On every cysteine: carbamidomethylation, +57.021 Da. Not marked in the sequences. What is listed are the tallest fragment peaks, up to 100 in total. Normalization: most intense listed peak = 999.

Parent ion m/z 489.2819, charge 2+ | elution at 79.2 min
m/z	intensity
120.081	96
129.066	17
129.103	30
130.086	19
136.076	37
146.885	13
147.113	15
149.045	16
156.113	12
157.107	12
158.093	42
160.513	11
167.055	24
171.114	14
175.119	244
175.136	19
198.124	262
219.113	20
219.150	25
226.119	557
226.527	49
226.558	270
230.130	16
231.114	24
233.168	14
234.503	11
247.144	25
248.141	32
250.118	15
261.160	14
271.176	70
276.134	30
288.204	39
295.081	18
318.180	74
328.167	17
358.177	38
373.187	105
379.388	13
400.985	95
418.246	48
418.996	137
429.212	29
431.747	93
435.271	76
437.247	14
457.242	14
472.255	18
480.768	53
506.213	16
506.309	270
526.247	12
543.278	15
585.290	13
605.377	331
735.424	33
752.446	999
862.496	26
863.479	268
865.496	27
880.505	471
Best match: PQFVAFLR
Conf.: very high, 99%
Chemical formula: C48H72N12O10
Explained intensity: 78%
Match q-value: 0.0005
Measured neutral mass: 976.549 Da
Peak annotations:
  120.081 immonium F
  157.107 y1-H2O
  158.093 y1-NH3
  171.114 internal-VA
  175.119 y1
  198.124 a2
  219.113 internal-AF
  219.150 internal-FV-CO
  226.119 b2
  247.144 internal-FV
  248.141 internal-QF-CO
  261.160 internal-FL
  271.176 y2-NH3
  276.134 internal-QF
  288.204 y2
  318.180 internal-FVA
  373.187 b3
  418.246 y3-NH3
  435.271 y3
  472.255 b4
  480.768 p-NH3^2+
  506.309 y4
  605.377 y5
  735.424 y6-NH3
  752.446 y6
  863.479 y7-NH3
  880.505 y7

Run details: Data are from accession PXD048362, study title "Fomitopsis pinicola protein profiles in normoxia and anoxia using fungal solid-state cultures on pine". Sample species: Fomitopsis pinicola. Protein cleavage by trypsin. Spectra from Orbitrap Exploris 480.